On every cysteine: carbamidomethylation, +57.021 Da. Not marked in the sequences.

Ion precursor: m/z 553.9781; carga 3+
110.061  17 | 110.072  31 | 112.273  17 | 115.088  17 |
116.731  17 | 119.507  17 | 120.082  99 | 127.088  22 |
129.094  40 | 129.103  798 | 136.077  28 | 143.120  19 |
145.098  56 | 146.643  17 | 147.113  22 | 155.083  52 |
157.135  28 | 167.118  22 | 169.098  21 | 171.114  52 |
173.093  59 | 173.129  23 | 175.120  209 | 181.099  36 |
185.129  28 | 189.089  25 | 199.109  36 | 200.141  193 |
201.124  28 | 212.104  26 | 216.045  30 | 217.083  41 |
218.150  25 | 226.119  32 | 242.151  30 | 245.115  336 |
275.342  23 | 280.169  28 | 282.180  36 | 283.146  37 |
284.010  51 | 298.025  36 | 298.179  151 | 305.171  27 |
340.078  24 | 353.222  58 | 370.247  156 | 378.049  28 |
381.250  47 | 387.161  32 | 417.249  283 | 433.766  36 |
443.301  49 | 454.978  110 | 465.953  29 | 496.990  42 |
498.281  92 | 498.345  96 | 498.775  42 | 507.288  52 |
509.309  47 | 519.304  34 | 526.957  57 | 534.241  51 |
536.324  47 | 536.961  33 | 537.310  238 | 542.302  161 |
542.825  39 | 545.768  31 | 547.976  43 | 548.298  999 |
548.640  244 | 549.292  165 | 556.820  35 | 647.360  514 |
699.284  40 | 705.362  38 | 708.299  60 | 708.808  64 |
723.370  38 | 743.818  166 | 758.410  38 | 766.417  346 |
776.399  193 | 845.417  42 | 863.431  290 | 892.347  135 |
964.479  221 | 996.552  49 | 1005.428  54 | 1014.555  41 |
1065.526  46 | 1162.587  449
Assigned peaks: int. GL-CO (143.12), int. LA-CO (157.14), b2-NH3+ (169.10), int. GL (171.11), y1+ (175.12), int. PT-H2O (181.10), int. LA (185.13), int. TS (189.09), int. PT (199.11), int. AK (200.14), int. SE (217.08), int. GLA (242.15), b3-NH3+ (282.18), b4-NH3+ (353.22), b4+ (370.25), y3+ (417.25), b9-H2O++ (433.77), b10-H2O++ (498.28), b5+ (498.35), b10-NH3++ (498.78), b10++ (507.29), prec-H2O+++ (547.98), prec-NH3+++ (548.30), b11++ (556.82), y5+ (647.36), y14++ (766.42), y6+ (776.40), y7-H2O+ (845.42), y7+ (863.43), y8+ (964.48), b10-NH3+ (996.55), y9+ (1065.53), y10+ (1162.59)
Possible sequences: {"KGLAKPTTSEVMLER": "99%"}
Monoisotopic mass: 1658.9025 Da | Precursor error: +6.0 ppm | Share of listed intensity explained: 52% | Protein's organism: Homo sapiens | Observed mass: 1658.912 Da | Stretches of unproven order: G2-A4, L13-E14

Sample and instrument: The sample analysed here came from Homo sapiens. How were the ions fragmented? By HCD.